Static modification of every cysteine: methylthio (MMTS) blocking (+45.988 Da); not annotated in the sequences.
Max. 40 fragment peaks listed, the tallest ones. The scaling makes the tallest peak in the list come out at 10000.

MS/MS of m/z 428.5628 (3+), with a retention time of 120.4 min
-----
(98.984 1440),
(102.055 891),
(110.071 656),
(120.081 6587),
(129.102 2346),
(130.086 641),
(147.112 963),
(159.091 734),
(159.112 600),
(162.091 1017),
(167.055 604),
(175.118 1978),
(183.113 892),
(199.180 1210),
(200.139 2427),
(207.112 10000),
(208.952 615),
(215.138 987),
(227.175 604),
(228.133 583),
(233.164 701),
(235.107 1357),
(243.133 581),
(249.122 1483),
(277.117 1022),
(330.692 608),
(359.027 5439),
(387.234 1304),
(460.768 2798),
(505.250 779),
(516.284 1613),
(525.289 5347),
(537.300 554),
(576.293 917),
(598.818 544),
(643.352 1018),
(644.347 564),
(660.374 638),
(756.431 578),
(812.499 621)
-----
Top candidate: SFEFLSELRR (almost certain, 99%)
Modifications: none
Calculated monoisotopic mass: 1282.6670 Da
Explained intensity: 61%
Backbone bonds with an ion: 6 of 9
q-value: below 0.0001
Protein: Vacuolar cation-transporting ATPase YPK9 (YPK9, Q12697)
Residues: 931-940
Species: Saccharomyces cerevisiae
Measured neutral mass: 1282.667 Da
Assignments: 207.112 = a2, 120.081 = imm(F), 525.289 = y8^2, 460.768 = y7^2, 175.118 = y1, 516.284 = y8-H2O^2, 249.122 = FE-CO internal, 235.107 = b2, 387.234 = y6^2, 277.117 = FE internal, 643.352 = y5-NH3, 215.138 = EL-CO internal, 102.055 = imm(E), 660.374 = y5, 330.692 = y5^2, 243.133 = EL internal, 756.431 = y6-NH3, 598.818 = y9^2

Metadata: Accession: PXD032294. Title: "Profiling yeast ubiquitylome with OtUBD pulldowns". The sample analysed here came from Saccharomyces cerevisiae. Conditions of this sample: material: whole cell lysate, affinity pulldown eluate; medium: YPD; time: mid-exponential phase. Peptides were produced with trypsin as the protease. For these measurements the instrument was Q Exactive.